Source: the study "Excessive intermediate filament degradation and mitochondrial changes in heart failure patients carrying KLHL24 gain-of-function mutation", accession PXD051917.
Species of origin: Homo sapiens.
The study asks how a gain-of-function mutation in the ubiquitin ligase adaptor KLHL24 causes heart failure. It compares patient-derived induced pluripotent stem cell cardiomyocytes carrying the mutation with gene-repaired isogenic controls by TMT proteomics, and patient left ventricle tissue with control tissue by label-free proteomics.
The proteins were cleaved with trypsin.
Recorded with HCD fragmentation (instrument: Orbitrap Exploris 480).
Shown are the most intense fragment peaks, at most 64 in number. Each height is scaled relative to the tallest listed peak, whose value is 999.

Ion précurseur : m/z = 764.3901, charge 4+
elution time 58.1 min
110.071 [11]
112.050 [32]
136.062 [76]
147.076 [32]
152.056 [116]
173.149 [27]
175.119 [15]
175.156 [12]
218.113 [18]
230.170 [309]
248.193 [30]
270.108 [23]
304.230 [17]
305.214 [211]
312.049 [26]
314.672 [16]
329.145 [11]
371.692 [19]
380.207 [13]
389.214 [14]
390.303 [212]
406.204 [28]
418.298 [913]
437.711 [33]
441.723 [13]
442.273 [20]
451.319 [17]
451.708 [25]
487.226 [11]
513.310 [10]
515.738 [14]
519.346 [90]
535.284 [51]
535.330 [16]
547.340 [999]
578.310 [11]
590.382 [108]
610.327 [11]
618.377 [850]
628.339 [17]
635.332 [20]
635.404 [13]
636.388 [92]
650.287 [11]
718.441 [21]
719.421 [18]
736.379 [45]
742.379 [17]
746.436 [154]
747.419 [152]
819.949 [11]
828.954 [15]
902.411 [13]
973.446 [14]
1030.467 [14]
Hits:
1) [+304.2071]-HADNC[+57.0215]AGPDGVEGENGGETK[+304.2071]K[+304.2071] (90%)
Modified residues: a TMTpro tag on the N-terminus, carbamidomethylation on C5, a TMTpro tag on K20 and a TMTpro tag on K21
Calculated monoisotopic mass: 3053.5294 Da
Mass error: +0.6 ppm
Explained intensity: 9%
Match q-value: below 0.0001
Protein match: Transcriptional repressor CTCF (CTCF, P49711)
Organism: Homo sapiens
Neutral mass: 3053.531 Da
Peak identities: 110.071 = H immonium | 305.214 = intact tag | 314.672 = b3++ | 371.692 = b4++ | 442.273 = b1 | 451.319 = y1 | 451.708 = b5++ | 487.226 = b6++ | 513.310 = b2 | 515.738 = b7++ | 610.327 = b3-H2O | 628.339 = b3 | 650.287 = b10++ | 742.379 = b4 | 819.949 = y10-H2O++ | 828.954 = y10++ | 902.411 = b5 | 973.446 = b6 | 1030.467 = b7